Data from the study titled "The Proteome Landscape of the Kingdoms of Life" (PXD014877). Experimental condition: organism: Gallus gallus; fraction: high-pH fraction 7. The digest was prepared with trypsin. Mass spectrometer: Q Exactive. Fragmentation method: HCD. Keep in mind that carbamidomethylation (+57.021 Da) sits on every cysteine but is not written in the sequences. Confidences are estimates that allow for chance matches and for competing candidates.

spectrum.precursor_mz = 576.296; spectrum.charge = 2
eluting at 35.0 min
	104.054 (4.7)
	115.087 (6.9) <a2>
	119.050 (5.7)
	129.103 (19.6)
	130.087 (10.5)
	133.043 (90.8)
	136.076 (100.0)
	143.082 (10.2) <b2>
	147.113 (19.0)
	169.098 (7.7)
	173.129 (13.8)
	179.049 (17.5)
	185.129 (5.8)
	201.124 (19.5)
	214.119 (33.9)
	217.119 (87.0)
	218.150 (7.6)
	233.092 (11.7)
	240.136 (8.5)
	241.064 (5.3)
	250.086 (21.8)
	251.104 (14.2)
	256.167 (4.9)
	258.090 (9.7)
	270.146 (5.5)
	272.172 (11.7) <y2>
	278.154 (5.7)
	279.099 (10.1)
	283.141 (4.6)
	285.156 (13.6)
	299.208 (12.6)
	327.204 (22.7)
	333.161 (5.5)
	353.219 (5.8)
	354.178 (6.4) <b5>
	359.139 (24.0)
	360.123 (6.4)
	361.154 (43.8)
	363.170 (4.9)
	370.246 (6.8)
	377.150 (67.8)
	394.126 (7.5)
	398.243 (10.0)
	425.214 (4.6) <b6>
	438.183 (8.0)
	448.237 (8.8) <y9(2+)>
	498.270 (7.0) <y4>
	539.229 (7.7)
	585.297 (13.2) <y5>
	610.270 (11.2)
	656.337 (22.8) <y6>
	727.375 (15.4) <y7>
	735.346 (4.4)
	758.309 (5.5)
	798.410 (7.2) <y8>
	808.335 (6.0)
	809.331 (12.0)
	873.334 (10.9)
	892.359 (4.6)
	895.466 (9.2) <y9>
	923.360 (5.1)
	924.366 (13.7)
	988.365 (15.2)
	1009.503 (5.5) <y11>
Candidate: AAGGPAAASPEPR
How sure: probable, 90%
Formula: C48H78N16O17
Calculated mass: 1150.5731 Da
Intensity explained: 13%
Cleavages seen: 8 of 12
Source protein: Zinc finger protein 276 (ZNF276, F1NLX3)
Protein positions: 12-24
Neutral mass: 1150.577 Da
Peptide ends: one end was not made by the enzyme